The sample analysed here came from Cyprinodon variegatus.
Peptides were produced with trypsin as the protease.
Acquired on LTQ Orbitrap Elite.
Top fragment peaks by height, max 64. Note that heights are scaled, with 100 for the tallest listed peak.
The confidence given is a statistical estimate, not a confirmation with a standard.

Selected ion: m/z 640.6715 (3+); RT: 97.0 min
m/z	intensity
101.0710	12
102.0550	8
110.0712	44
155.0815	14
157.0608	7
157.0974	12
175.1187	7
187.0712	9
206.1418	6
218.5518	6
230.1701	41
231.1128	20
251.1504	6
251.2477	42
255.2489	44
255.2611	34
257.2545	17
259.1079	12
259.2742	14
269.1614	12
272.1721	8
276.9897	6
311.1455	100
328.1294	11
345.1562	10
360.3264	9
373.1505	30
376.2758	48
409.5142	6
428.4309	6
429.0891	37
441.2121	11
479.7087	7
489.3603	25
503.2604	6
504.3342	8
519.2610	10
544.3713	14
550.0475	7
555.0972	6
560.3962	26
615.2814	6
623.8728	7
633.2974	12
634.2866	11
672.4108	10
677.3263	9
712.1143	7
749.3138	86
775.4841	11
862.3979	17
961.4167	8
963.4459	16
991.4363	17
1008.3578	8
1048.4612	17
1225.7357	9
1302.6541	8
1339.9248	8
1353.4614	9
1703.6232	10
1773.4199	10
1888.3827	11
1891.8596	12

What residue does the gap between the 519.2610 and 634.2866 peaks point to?
The observed gap, 115.0256, agrees with the residue mass of aspartate (D), 115.0269.

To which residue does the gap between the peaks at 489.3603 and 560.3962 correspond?
A residue mass of 71.0371, that of alanine (A), matches the observed gap of 71.0359.

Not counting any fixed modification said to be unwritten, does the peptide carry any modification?
Yes, it is modified: a TMT 6/10/11-plex tag on the N-terminus and a TMT 6/10/11-plex tag on K14.

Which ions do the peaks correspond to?
376.2758 [y1 +K[TMT6plex]], 489.3603 [y2 +L], 560.3962 [y3 +A], 775.4841 [y5 +SQ], 519.2610 [b3 +[TMT6plex]-SSD], 634.2866 [b4 +D], 749.3138 [b5 +D], 862.3979 [b6 +L], 991.4363 [b7 +E], 1048.4612 [b8 +G], 963.4459 [a7], 101.0710 [Imm-Q], 102.0550 [Imm-E], 230.1701 [tag ion]

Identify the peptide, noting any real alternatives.
- [TMT6plex]-SSDDDLEGPSQALK[TMT6plex] [confident]